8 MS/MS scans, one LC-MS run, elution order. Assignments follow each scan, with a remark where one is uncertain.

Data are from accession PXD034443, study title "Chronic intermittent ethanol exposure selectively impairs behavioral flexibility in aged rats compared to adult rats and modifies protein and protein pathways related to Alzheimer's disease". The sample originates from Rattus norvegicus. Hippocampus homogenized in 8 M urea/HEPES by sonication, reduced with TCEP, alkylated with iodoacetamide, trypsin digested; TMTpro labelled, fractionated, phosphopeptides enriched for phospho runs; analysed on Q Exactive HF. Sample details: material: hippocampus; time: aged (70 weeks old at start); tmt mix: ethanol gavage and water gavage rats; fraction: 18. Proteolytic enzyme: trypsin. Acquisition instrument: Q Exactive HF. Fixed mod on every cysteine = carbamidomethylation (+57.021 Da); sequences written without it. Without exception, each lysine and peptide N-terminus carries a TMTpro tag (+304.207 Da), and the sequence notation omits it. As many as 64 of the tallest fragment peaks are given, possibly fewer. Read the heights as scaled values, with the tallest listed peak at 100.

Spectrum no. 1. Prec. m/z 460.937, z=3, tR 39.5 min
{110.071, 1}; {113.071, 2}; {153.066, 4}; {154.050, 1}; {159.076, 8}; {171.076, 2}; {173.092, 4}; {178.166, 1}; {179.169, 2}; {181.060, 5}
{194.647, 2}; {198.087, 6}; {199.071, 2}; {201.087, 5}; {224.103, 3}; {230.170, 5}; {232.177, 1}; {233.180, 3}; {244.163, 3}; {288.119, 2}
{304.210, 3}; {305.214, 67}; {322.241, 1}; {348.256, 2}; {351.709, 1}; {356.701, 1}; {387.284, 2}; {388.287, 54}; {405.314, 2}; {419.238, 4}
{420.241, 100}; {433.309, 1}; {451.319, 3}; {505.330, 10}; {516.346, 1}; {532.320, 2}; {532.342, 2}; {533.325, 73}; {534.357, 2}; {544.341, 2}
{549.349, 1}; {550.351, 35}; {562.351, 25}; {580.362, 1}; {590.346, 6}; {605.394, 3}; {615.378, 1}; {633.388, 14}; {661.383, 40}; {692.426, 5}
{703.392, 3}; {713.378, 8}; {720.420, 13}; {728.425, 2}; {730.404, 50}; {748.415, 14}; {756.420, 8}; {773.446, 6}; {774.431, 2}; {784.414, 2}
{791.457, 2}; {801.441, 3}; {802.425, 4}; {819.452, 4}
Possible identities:
1. DLQSAE(-h2o)K (probable)
Taxon: Rattus norvegicus
What each peak is: int. SA = 159.076; intact tag = 305.214; y4-H2O++ = 351.709; b1 = 420.241; y1-H2O = 433.309; y1 = 451.319; a2 = 505.330; b2 = 533.325; y2-H2O = 544.341; y2 = 562.351; y3-H2O = 615.378; y3 = 633.388; b3 = 661.383; y4-NH3 = 703.392; y4 = 720.420; b4-H2O = 730.404; b4 = 748.415; a5 = 791.457; b5-H2O = 801.441; b5-NH3 = 802.425; b5 = 819.452

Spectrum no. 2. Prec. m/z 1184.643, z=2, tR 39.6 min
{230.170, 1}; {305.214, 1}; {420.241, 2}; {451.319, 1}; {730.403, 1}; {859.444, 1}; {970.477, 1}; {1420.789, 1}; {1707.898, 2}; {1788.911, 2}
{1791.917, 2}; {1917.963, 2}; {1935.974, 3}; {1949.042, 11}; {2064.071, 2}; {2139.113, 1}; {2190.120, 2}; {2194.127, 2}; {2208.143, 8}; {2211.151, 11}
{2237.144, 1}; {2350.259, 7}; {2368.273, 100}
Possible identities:
1. DLQSAEKEEQEK + a sodium ion in place of a proton (+21.982 Da) (site open) (probable)
Taxon: Rattus norvegicus
What each peak is: intact tag = 305.214; b1 = 420.241; y1 = 451.319; b4-H2O = 730.403; y4 = 859.444; y5-H2O = 970.477; y6 = 1420.789; y9 = 1707.898; b10 = 1788.911; b11 = 1917.963; y11 = 1949.042; precursor = 2368.273

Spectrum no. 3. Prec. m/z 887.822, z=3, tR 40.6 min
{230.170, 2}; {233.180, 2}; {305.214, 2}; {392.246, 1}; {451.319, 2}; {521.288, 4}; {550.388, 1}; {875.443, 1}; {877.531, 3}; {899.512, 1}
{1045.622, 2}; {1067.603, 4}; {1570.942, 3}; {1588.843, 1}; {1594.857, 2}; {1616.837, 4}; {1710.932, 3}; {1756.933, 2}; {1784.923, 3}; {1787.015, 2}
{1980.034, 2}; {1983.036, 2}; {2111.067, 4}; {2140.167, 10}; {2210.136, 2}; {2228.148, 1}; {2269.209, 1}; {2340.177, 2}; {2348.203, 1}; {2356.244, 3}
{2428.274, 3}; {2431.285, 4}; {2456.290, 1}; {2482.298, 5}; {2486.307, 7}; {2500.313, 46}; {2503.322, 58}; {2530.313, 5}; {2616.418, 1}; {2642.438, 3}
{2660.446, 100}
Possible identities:
1. SEPQESEAKPAPTEVK with a sodium ion in place of a proton (+21.982 Da) (unlocalised) (uncertain)
What each peak is: intact tag = 305.214; b1 = 392.246; y1 = 451.319; b2 = 521.288; y2 = 550.388; b5 = 875.443; y5 = 877.531; y7 = 1045.622; a9 = 1588.843; b9 = 1616.837; a11 = 1756.933; b11 = 1784.923; y11 = 1787.015; b13 = 1983.036

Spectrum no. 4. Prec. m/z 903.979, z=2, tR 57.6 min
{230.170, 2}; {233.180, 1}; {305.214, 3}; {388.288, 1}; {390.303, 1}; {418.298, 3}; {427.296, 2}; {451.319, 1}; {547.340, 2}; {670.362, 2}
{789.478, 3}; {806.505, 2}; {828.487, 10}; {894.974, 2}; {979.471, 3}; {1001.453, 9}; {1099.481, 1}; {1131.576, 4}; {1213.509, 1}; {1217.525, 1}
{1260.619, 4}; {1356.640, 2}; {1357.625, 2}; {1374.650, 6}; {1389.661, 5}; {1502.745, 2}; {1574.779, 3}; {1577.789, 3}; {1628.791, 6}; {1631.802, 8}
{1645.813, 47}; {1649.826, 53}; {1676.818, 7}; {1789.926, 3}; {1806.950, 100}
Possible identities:
1. IEEGMDQINK with a sodium ion in place of a proton (+21.982 Da); the site is not settled (uncertain)
What each peak is: intact tag = 305.214; a1 = 390.303; b1 = 418.298; y1 = 451.319; b2 = 547.340; y4-NH3 = 789.478; y4 = 806.505; precursor-H2O++ = 894.974; b6 = 1001.453; y7 = 1131.576; y8 = 1260.619; b9 = 1356.640; y9 = 1389.661; precursor = 1806.950

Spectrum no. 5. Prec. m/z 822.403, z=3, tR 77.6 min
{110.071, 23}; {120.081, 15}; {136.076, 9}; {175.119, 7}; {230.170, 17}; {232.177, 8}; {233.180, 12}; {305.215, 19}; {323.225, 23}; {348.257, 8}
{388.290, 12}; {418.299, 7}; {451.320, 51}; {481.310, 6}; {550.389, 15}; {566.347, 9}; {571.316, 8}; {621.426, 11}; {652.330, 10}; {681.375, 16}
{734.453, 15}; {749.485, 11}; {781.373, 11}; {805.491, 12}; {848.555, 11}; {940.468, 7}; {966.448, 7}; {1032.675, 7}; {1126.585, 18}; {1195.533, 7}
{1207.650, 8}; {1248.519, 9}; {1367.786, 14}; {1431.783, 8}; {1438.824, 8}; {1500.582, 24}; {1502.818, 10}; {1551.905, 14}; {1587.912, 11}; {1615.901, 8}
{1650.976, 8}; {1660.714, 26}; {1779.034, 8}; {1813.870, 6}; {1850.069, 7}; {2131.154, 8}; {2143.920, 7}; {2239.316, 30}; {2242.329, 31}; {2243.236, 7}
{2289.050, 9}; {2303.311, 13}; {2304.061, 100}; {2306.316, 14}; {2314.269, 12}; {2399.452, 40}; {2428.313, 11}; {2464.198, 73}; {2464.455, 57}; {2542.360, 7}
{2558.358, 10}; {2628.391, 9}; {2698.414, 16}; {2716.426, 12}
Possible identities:
1. TMDEMGQEIPSDAPWK + a sodium ion in place of a proton (+21.982 Da) (site open) (uncertain)
What each peak is: intact tag = 305.215; y1 = 451.320; b3 = 652.330; y3 = 734.453; b4 = 781.373; y4 = 805.491; y7 = 1126.585; b12 = 1660.714; y13 = 1813.870

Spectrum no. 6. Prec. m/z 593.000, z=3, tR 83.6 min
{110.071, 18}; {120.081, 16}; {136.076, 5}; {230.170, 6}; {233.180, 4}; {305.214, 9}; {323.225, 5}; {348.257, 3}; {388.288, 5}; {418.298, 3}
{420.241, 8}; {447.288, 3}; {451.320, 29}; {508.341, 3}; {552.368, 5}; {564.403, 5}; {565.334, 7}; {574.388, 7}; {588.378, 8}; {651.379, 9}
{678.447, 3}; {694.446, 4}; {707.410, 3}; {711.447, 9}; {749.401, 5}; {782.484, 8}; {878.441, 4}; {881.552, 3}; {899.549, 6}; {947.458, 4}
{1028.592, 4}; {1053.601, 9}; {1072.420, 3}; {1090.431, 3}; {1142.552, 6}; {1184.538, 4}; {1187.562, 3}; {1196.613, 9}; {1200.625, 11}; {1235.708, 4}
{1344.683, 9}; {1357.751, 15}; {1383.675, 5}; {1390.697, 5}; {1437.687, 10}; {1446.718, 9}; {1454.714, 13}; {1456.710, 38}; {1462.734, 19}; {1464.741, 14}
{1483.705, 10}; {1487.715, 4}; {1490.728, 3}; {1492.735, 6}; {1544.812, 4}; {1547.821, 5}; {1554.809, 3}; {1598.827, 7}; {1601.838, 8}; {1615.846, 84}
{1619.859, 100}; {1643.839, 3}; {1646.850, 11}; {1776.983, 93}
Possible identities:
1. DLSEELEALK + a sodium ion in place of a proton (+21.982 Da) (site open) (uncertain)
What each peak is: intact tag = 305.214; b1 = 420.241; y1 = 451.320; y2 = 564.403; b4 = 749.401; b5 = 878.441; y5 = 899.549; y6 = 1028.592; b7 = 1142.552; y9 = 1357.751; precursor = 1776.983

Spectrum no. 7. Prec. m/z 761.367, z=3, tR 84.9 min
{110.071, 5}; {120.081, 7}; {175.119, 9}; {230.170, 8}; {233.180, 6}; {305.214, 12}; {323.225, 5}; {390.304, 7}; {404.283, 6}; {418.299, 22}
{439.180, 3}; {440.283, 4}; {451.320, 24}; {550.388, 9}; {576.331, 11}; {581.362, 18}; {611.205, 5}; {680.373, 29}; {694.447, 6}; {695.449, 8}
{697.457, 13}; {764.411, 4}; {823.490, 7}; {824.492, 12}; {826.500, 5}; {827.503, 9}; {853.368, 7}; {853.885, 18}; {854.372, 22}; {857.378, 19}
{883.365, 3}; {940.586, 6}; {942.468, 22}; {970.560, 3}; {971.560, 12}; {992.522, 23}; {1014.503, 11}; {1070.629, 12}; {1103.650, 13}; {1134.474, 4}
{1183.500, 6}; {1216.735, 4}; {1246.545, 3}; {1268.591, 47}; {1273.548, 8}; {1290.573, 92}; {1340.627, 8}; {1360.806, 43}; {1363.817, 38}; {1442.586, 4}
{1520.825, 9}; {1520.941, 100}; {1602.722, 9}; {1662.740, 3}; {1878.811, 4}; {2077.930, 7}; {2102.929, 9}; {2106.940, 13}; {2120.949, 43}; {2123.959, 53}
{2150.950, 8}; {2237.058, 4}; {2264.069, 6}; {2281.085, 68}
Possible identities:
1. VGDTSLDPNDFDFTVTGR with a sodium ion in place of a proton (+21.982 Da) (unlocalised) (uncertain)
What each peak is: F immonium = 120.081; y1 = 175.119; intact tag = 305.214; b1 = 404.283; b3 = 576.331; y6 = 680.373; b5 = 764.411; y15++ = 853.885; y8 = 942.468; b7 = 1014.503; y11 = 1268.591; b10 = 1340.627; b12 = 1602.722; y17 = 1878.811

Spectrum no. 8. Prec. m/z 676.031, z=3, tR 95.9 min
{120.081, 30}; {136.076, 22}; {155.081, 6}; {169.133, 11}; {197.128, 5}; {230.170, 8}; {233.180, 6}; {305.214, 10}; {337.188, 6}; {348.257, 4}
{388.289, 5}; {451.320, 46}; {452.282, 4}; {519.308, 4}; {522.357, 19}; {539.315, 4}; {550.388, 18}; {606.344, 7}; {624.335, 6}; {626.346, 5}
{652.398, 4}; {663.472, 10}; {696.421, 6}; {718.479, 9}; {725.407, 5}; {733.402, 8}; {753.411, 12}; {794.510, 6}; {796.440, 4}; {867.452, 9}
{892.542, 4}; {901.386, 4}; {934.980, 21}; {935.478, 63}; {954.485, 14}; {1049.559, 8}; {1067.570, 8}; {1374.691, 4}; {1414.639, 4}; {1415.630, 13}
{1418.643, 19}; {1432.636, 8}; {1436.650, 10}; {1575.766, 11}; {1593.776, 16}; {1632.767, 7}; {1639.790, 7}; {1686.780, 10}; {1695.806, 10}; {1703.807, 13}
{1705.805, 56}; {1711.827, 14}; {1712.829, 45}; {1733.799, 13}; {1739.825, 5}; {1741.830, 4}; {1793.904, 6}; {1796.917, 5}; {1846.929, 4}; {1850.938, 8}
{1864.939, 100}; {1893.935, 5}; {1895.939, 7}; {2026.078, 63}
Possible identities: no peptide assigned